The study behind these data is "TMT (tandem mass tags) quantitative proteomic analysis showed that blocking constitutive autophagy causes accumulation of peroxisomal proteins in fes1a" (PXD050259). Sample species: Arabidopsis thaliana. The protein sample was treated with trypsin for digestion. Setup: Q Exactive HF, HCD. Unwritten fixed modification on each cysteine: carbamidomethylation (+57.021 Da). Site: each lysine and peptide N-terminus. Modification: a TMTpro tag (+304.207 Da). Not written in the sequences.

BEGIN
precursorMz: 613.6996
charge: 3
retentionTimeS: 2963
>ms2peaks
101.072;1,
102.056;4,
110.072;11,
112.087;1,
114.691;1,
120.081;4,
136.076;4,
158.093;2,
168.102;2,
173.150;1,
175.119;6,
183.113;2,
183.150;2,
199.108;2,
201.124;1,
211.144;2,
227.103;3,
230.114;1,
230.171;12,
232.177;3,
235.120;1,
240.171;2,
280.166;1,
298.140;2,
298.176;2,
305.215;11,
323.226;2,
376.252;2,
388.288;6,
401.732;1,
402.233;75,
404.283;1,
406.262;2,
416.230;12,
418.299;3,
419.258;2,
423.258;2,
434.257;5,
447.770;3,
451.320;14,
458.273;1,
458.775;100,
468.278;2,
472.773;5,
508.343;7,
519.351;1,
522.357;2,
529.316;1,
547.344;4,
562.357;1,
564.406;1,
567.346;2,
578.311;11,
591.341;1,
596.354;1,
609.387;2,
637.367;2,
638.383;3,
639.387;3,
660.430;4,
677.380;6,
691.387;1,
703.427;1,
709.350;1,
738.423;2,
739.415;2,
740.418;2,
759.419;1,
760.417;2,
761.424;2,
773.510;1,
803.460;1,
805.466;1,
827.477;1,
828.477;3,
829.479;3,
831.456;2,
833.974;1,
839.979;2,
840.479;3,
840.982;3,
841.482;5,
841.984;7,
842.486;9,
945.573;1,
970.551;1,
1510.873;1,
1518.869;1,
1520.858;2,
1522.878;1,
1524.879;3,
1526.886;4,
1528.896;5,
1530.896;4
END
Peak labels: [(451.320, "y(1)"), (508.343, "y(2)"), (609.387, "y(3)"), (738.423, "y(4)"), (447.770, "y(5)²⁺"), (703.427, "y(10)²⁺"), (434.257, "b(1)"), (547.344, "b(2)"), (660.430, "b(3)"), (773.510, "b(4)"), (945.573, "b(6)"), (406.262, "a(1)"), (519.351, "a(2)"), (102.056, "imm E"), (112.087, "imm R-NH3"), (305.215, "tag ion")]
Match: ELIIGDRQ[+0.9840]TGK (0.45); or ELLIGDRQ[+0.9840]TGK (0.45)